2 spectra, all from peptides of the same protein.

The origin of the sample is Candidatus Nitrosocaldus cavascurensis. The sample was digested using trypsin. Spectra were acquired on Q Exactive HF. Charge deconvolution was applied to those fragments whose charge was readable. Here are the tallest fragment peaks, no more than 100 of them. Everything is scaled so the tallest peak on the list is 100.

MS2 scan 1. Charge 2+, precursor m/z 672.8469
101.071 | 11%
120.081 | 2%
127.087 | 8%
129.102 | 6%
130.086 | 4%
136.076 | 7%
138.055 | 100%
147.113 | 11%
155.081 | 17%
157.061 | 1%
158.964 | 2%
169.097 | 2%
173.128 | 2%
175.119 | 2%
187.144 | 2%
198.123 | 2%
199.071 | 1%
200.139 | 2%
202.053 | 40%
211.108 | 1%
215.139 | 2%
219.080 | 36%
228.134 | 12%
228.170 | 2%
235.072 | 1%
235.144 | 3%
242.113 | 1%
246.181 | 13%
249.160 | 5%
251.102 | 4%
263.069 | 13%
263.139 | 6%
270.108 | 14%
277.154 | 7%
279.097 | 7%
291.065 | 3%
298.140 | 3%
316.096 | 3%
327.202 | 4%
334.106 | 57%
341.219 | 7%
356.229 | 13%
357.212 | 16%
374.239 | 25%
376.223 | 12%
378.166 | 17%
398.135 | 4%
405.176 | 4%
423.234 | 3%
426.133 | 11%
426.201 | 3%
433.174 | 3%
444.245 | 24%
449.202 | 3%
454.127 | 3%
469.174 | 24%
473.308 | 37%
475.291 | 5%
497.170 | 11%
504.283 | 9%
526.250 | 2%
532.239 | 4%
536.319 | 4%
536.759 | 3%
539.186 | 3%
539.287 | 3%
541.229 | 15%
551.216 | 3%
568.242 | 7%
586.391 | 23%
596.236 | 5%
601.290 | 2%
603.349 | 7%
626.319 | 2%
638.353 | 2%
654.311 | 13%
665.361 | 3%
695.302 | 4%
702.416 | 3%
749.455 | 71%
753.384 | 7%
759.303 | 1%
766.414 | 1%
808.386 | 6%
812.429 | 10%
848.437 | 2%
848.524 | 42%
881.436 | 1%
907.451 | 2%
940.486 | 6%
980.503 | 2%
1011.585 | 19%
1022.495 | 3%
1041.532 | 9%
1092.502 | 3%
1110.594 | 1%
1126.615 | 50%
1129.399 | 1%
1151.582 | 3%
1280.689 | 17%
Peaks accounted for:
147.113  y1 +K
246.181  y2 +V
374.239  y3 +Q
473.308  y4 +V
586.391  y5 +I
749.455  y6 +Y
848.524  y7 +V
1011.585  y8 +Y
1126.615  y9 +D
219.080  b2 +AM[Oxidation]
334.106  b3 +D
497.170  b4 +Y
596.236  b5 +V
759.303  b6 +Y
129.102  y1-H2O
130.086  y1-NH3
228.170  y2-H2O
356.229  y3-H2O
357.212  y3-NH3
155.081  b2-CH4SO
270.108  b3-CH4SO
316.096  b3-H2O
433.174  b4-CH4SO
532.239  b5-CH4SO
695.302  b6-CH4SO
808.386  b7-CH4SO
907.451  b8-CH4SO
469.174  a4
568.242  a5
200.139  internal VQ-CO
228.134  internal VQ
235.072  internal M[Oxidation]D-CO
235.144  internal YV-CO
249.160  internal YI-CO
251.102  internal DY-CO
263.069  internal M[Oxidation]D
263.139  internal YV
277.154  internal YI
279.097  internal DY
327.202  internal VQV
341.219  internal IVQ
376.223  internal VYI
378.166  internal DYV
426.133  internal M[Oxidation]DY
426.201  internal YVY
475.291  internal VYIV
504.283  internal YIVQ
539.287  internal YVYI
541.229  internal DYVY
101.071  immonium Q
136.076  immonium Y
Peptide call: AM[Oxidation]DYVYIVQVK - 0.99

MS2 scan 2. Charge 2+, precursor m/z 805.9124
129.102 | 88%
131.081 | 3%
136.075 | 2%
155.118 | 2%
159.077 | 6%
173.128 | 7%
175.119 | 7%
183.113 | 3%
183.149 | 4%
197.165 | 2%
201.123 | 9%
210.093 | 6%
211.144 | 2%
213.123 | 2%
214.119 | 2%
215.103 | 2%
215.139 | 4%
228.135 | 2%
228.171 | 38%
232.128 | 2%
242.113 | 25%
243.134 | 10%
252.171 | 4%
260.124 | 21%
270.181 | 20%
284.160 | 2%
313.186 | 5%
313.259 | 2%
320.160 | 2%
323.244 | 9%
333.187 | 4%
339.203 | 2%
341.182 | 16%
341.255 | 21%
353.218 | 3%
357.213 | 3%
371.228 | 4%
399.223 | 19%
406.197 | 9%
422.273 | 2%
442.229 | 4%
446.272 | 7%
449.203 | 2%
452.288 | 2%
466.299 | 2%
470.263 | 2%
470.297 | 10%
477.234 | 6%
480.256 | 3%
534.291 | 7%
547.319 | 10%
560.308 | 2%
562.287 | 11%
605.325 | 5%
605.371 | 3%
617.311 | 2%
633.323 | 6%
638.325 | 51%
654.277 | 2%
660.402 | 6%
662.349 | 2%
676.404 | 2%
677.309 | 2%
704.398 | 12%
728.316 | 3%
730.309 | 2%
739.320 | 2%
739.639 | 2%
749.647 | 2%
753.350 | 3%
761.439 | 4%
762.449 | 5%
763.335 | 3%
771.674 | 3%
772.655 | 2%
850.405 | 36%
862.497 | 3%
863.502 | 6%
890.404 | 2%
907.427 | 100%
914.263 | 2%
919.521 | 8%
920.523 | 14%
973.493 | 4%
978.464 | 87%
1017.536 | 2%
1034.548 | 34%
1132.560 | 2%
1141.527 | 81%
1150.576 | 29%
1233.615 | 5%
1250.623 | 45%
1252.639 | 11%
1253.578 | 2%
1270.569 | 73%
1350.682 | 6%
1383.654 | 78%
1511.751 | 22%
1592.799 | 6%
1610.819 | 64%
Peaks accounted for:
175.119  y1 +R
333.187  y3 +GT
480.256  y4 +F
638.325  y6 +GT
753.350  y7 +D
850.405  y8 +P
907.427  y9 +G
978.464  y10 +A
1141.527  y11 +Y
1270.569  y12 +E
1383.654  y13 +I
1511.751  y14 +K
228.171  b2 +VK
341.255  b3 +I
470.297  b4 +E
704.398  b6 +YA
973.493  b9 +GPD
890.404  y9-NH3
211.144  b2-NH3
323.244  b3-H2O
452.288  b4-H2O
313.259  a3
676.404  a6
1610.819  p
131.081  internal GT-CO
159.077  internal GT
215.139  internal IE-CO
243.134  internal IE
353.218  internal KIE-H2O
371.228  internal KIE
406.197  internal IEY
477.234  internal IEYA
534.291  internal KIEY
136.075  immonium Y
Peptide call: VKIEYAGPDGTFGTR - 0.99

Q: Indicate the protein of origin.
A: Putative Surface associated S-layer protein (NCAV_0187, A0A2K5AP30).

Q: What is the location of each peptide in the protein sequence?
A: VKIEYAGPDGTFGTR (723-737), AMDYVYIVQVK (1169-1179).

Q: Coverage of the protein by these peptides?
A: Together they cover 26 out of 1242 residues (2%).